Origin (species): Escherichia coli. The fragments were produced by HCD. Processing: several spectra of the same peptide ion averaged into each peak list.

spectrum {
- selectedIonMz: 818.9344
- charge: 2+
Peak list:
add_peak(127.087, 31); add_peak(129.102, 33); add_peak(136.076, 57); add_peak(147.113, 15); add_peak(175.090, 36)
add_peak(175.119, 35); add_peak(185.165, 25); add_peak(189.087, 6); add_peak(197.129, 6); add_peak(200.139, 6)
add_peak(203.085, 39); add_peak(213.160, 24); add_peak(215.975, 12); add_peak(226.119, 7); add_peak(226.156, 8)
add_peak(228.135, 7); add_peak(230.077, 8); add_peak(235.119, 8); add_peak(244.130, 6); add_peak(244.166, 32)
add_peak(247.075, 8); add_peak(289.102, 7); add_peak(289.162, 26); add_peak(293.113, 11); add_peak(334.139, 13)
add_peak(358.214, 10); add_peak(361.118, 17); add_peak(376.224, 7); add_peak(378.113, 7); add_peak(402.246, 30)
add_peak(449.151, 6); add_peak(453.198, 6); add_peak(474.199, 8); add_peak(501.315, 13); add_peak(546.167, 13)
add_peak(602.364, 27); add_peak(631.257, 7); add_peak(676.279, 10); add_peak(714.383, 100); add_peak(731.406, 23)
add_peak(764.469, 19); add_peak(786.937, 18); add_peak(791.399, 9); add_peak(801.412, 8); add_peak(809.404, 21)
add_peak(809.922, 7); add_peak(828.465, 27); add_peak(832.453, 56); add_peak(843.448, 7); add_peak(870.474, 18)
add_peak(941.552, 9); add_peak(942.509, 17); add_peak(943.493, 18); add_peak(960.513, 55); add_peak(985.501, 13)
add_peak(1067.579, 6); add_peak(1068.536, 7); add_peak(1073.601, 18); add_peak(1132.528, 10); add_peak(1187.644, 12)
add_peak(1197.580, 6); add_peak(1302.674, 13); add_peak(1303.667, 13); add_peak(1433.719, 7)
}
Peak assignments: 129.10 (y1-H2O), 136.08 (Imm-Y), 147.11 (y1), 189.09 (b2), 226.16 (y2-H2O), 244.17 (y2), 334.14 (b3-H2O), 453.20 (b4), 714.38 (y6-NH3), 731.41 (y6), 764.47 (y7-CH4SO), 786.94 (precursor-CH4SO 2+), 791.40 (b7-H2O), 809.40 (b7), 809.92 (precursor-H2O 2+), 828.47 (y7), 941.55 (y8)
Match: STYTDKLPLM[Oxidation]INPK
Match confidence: confident
Chemical formula: C73H121N17O23S
Bonds covered: 7 of 13
From protein: DNA polymerase I (polA, P00582)
Location: 638-651
Taxon: Escherichia coli
Order not fixed by the main ion series: S1-T2, Y3-T4, D5-K6, L9-N12